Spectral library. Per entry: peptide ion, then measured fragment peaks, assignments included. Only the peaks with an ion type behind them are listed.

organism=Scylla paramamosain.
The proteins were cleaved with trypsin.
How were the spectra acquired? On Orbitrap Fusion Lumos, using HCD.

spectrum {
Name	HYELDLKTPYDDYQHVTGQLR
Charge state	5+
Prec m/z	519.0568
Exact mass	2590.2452
 Product m/z      rel_int        label
    101.0712           72       imm(Q)
    110.0714          862       imm(H)
    136.0758          999       imm(Y)
    158.0926           98       y1-NH3
    175.1190          342           y1
    263.1258           90    b4-H2O^2+
    271.1768           50       y2-NH3
    273.1350          253           a2
    287.1352           53 internal TGQ
    288.2032           89           y2
    301.1303          371           b2
    376.1510           55 internal PYD
    405.7330           64        y7^2+
    412.1619          403       b3-H2O
    430.1725          140           b3
    473.2834          132           y4
    491.1770           56 internal PYDD
    500.7580           49        b8^2+
    543.2565           76           b4
    557.3026           47       y5-NH3
    574.3310          409           y5
    658.2827          210           b5
    673.3990          364           y6
    771.3661           89           b6
    810.4576          225           y7
    938.5173           51           y8
}
Estimated probability: 0.99